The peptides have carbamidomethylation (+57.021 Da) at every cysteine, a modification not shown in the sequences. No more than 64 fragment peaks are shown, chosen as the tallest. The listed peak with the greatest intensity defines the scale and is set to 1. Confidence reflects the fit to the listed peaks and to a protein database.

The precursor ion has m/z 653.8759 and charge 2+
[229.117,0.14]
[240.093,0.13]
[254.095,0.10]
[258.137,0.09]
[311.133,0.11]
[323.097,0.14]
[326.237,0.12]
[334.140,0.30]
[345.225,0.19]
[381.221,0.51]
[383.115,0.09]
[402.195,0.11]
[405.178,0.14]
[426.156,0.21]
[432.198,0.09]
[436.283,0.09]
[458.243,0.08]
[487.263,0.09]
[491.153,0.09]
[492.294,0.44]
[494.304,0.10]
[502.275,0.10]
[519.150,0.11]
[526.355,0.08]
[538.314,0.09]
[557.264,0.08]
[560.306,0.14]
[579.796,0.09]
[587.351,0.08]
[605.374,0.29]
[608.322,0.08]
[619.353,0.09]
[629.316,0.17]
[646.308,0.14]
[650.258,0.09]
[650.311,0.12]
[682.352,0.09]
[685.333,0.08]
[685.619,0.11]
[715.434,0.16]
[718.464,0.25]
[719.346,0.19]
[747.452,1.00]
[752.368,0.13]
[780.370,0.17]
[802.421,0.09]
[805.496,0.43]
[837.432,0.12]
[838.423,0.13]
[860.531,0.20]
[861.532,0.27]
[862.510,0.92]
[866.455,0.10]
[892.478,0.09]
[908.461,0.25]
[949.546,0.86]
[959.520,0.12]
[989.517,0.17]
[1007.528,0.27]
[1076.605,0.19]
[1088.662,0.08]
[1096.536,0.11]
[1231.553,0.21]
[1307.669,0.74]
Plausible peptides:
- FADILPLGVPHK	90%
Molecular formula: C63H99N15O15 | Monoisotopic mass: 1305.7445 Da | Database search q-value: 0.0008 | Protein match: Cytochrome P450 (Cyp2d22, Q9JKY7) | Order taken from the database: F1-A2, P6-V9, P10-K12
Peak annotations: 334.140 b3; 381.221 y3; 560.306 b5; 747.452 y7; 860.531 y8; 1088.662 y10

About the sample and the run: The sample was prepared from Mus musculus. Conditions of this sample: material: sperm from caudal epididymis; time: 8 weeks old; multiplexed genotypes: Tmem232 knockout and wild type. The digestion used trypsin. Instrument of acquisition: timsTOF Pro. Processing: isotope clusters collapsed and converted to charge 1; other peaks left as measured.